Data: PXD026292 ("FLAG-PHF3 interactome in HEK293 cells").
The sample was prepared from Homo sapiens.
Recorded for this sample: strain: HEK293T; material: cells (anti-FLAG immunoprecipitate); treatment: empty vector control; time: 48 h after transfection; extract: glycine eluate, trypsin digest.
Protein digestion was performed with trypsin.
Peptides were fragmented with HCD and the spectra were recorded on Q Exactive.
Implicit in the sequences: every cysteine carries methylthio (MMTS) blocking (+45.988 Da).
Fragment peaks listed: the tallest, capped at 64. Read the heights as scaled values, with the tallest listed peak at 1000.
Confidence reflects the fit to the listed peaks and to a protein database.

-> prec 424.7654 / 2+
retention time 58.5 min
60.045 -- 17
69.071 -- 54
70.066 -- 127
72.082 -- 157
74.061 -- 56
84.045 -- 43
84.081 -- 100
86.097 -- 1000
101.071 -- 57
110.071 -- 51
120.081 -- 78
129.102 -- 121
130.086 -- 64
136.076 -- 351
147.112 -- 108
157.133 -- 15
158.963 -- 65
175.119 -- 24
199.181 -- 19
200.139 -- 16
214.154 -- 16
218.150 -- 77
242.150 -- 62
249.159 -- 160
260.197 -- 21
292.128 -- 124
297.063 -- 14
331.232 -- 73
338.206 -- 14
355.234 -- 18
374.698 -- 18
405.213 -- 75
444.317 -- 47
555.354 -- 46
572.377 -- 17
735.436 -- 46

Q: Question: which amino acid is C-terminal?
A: Lysine, K.

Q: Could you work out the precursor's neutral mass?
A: With 1.00728 as the proton mass, (m/z − 1.00728) × 2 = 847.516 Da.

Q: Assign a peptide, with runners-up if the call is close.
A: IYQLLAK
Assignment confidence: 99%
Other candidates: nothing close

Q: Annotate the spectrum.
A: 84.045 Q-NH3 immonium | 84.081 K-NH3 immonium | 86.097 L/I immonium | 101.071 Q immonium | 129.102 y1-H2O | 130.086 y1-NH3 | 136.076 Y immonium | 147.112 y1 | 200.139 y2-H2O | 214.154 internal QL-CO | 218.150 y2 | 242.150 internal QL | 249.159 a2 | 292.128 internal YQ | 331.232 y3 | 355.234 internal QLL | 405.213 b3 | 444.317 y4 | 555.354 y5-NH3 | 572.377 y5 | 735.436 y6

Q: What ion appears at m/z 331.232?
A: The ion y3 gives the peak at m/z 331.232; it corresponds to the last 3 residues (LAK), charge 1+.

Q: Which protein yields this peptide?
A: Condensin complex subunit 1 (NCAPD2, Q15021), residues 520 to 526.

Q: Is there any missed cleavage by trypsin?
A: None.

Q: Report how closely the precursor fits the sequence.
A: Error in ppm: -0.6 (calculated m/z 424.7656).